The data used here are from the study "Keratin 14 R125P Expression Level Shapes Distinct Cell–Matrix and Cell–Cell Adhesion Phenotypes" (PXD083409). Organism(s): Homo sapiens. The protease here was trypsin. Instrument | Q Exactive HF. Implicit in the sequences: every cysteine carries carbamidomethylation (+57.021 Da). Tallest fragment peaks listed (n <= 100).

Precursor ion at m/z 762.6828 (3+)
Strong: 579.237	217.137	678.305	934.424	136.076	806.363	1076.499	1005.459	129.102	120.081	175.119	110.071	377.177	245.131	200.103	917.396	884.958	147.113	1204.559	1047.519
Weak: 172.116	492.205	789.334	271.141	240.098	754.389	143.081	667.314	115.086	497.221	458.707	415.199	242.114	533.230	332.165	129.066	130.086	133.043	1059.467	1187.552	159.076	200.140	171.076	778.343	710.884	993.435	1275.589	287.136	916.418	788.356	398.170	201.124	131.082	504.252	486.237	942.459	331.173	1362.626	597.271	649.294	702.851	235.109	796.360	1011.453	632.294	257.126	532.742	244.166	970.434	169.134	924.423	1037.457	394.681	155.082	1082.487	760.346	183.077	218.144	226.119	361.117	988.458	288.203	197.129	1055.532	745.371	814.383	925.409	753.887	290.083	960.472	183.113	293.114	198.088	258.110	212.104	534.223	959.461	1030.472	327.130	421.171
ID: MLSTAYEQSAQAAQQVSDSS(fo)R (confidence 0.45); alternatively MLSTAYEQSAQAAQQVSDS(fo)SR (confidence 0.45)
Precursor neutral mass: 2285.027 Da
Peaks accounted for for the leading candidate:
579.237,y5
217.137,a2
678.305,y6
934.424,y8
136.076,imm Y
806.363,y7
1076.499,y10
1005.459,y9
175.119,y1
377.177,y3
245.131,b2
200.103,int(AQ)
917.396,y8-NH3
1204.559,y11
492.205,y4
789.334,y7-NH3
271.141,int(AQA)
240.098,int(EQ-H2O)
143.081,int(AA)
667.314,b6
115.086,int(AA-CO)
458.707,y8-H2O 2+
415.199,b4-H2O
332.165,b3
1059.467,y10-NH3
159.076,int(SA)
778.343,b7-H2O
993.435,b9-H2O
1275.589,y12
287.136,int(QSA)
916.418,y8-H2O
788.356,y7-H2O
201.124,int(LS)
131.082,int(SA-CO)
504.252,b5
486.237,b5-H2O
1362.626,y13
649.294,b6-H2O
235.109,int(AY)
796.360,b7
1011.453,b9
257.126,int(QQ)
924.423,b8
394.681,y7-H2O 2+
1082.487,b10
183.113,int(LS-H2O)
293.114,int(YE)
258.110,int(EQ)
421.171,int(YEQ)